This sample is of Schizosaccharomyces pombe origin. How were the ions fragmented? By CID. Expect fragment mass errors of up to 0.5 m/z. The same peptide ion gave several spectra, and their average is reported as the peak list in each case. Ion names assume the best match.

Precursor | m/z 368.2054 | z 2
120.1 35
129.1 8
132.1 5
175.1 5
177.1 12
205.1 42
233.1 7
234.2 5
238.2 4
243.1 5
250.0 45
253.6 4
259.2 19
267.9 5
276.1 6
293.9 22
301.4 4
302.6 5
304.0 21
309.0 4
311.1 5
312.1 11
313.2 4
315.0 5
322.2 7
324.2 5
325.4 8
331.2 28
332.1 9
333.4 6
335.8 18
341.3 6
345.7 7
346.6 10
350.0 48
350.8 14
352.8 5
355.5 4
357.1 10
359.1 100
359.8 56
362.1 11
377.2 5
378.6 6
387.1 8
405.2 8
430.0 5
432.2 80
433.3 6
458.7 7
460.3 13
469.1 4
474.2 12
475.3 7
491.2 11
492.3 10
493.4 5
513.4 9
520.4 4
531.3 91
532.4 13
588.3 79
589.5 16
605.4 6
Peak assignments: 331.2 = y3, 432.2 = y4, 531.3 = y5, 588.3 = y6, 205.1 = b2, 405.2 = b4, 129.1 = y1-H2O, 387.1 = b4-H2O, 177.1 = a2, 276.1 = a3, 377.2 = a4, 359.1 = prec-H2O²⁺, 433.3 = y4 iso1, 532.4 = y5 iso1
Candidate: FGVTPSK
Reliability: 99%
Also possible: nothing close
PTMs: none
Chemical formula: C34H54N8O10
Calculated mass: 734.3963 Da
Protein match: Cell division cycle protein 48 (cdc48, Q9P3A7)
Order taken from the database: P5-K7